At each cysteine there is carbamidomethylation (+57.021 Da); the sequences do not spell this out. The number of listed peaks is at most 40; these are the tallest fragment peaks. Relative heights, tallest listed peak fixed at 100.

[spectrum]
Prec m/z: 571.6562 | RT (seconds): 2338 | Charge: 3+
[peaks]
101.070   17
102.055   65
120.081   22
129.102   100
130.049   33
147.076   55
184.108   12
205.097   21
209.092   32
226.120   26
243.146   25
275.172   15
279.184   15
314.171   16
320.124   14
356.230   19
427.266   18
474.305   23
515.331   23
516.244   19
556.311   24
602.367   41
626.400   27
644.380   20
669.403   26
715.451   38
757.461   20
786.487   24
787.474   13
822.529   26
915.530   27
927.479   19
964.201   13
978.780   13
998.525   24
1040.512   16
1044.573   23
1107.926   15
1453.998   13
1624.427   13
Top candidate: NKLAELEEALQKAKQ
Match probability: 0.98
Runners-up: none
Modifications: none; Calculated mass: 1711.9468 Da; Mass error: -0.0 ppm; Matched intensity: 53%; Backbone bonds with an ion: 12 of 14; Protein: Keratin, type II cytoskeletal 5 (KRT5, P13647); Location: 430-444; Protein's organism: Homo sapiens; Neutral mass: 1711.947 Da
Peak annotations:
- y1, 147.076
- y2, 275.172
- y4, 474.305
- y5, 602.367
- y6, 715.451
- y7, 786.487
- y8, 915.530
- y9, 1044.573
- b2, 243.146
- b3, 356.230
- b4, 427.266
- b5, 556.311
- b8, 927.479
- b9, 998.525
- y1-NH3, 130.049
- b2-NH3, 226.120
- internal LAE, 314.171
- Q immonium, 101.070
- E immonium, 102.055

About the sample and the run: The sample was obtained from Homo sapiens. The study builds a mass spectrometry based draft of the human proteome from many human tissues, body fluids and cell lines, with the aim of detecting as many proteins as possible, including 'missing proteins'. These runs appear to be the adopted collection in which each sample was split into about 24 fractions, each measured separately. The fragmentation method was HCD.